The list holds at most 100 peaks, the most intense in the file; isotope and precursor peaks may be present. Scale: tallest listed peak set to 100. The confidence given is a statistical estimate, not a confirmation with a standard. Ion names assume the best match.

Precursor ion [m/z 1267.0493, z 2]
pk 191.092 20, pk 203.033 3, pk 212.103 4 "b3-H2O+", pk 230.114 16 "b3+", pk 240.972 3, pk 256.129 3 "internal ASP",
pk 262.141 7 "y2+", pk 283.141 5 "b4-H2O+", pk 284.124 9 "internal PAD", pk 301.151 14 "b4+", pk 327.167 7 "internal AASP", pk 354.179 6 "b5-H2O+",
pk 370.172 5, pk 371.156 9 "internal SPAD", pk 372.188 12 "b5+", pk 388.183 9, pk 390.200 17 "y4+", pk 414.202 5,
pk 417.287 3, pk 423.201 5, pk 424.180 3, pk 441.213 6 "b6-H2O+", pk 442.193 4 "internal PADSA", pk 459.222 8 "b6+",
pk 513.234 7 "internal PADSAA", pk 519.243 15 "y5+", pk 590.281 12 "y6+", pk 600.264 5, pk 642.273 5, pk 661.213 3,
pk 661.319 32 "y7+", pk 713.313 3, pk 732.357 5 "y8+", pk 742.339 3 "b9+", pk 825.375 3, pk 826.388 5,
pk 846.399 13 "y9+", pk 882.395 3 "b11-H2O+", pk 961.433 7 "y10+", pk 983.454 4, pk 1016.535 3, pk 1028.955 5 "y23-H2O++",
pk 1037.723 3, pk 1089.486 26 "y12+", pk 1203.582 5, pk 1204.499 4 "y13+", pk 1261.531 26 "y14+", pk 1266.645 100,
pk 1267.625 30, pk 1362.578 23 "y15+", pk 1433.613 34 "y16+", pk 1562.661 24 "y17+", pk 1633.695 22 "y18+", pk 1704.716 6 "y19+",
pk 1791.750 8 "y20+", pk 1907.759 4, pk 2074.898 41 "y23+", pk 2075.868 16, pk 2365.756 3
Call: SAAAASPADSAAEATGDGADNAAAEGADK
How sure: secure, 99%
Not ruled out: none close
Modified residues: none
Formula: C99H157N31O47
Monoisotopic mass: 2532.0848 Da
Protein match: SURF1-like protein (SRIMR7_31935, A0ABY3Z901)
Measured neutral mass: 2532.084 Da
Residues the ladder does not order: S1-A3, P7-D9, G18-A19, G26-A27, D28-K29

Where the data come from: Biological source: Streptomyces rimosus subsp. rimosus. The proteins underwent trypsin digestion. Instrument for these spectra: Q Exactive HF. Where isotope peaks gave a fragment's charge, it was converted to its singly charged m/z.